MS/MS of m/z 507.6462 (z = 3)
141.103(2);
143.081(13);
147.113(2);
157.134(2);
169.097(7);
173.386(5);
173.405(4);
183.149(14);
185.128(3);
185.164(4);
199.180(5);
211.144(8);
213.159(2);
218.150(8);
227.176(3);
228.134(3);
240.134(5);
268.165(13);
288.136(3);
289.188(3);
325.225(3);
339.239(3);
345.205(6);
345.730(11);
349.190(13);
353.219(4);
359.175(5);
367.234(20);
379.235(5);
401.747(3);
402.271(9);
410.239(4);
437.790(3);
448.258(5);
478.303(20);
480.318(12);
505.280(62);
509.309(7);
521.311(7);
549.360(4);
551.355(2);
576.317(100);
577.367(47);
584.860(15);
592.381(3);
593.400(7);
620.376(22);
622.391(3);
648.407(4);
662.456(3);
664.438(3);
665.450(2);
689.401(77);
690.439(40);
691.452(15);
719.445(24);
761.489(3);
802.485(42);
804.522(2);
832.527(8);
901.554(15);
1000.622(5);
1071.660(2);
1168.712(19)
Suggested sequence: AAPIPAVVILAGVMAK (very high)
Modifications: none; Matched intensity: 85%; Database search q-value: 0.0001; Stretches of unproven order: none
Peaks accounted for: y6 (576.317); y7 (689.401); y5 (505.280); int(PIPAVV) (577.367); y8 (802.485); b8 (719.445); b7 (620.376); int(PIPAV) (478.303); int(PAVV) (367.234); y12 (1168.712); a8 (691.452); y12^2 (584.860); y9 (901.554); int(PI-CO) (183.149); b2 (143.081); int(PAV) (268.165); y3 (349.190); int(PAVVI) (480.318); y2 (218.150); b9 (832.527); int(PI) (211.144); b6 (521.311); int(PAVVIL) (593.400); int(AP) (169.097); y7^2 (345.205); int(APIP) (379.235); y10 (1000.622); int(IL-CO) (199.180); b3 (240.134); int(AGVM) (359.175); y4 (448.258); int(VI-CO) (185.164); b4 (353.219); a7 (592.381); int(IL) (227.176); int(AGV) (228.134); int(LA) (185.128); int(GVM) (288.136); a4 (325.225); y8^2 (401.747); y11 (1071.660); y1 (147.113); int(VI) (213.159); int(LA-CO) (157.134); int(AP-CO) (141.103)

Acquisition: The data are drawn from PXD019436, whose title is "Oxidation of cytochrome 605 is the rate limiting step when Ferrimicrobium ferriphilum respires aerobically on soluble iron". The origin of the sample is Ferrimicrobium acidiphilum DSM 19497. Sample details: run type: fraction series; strain: DSM 19497; material: cells; fraction: basic reverse phase fraction 09. Proteins were proteolysed with trypsin. The instrument was Orbitrap Fusion, and the fragmentation method was HCD.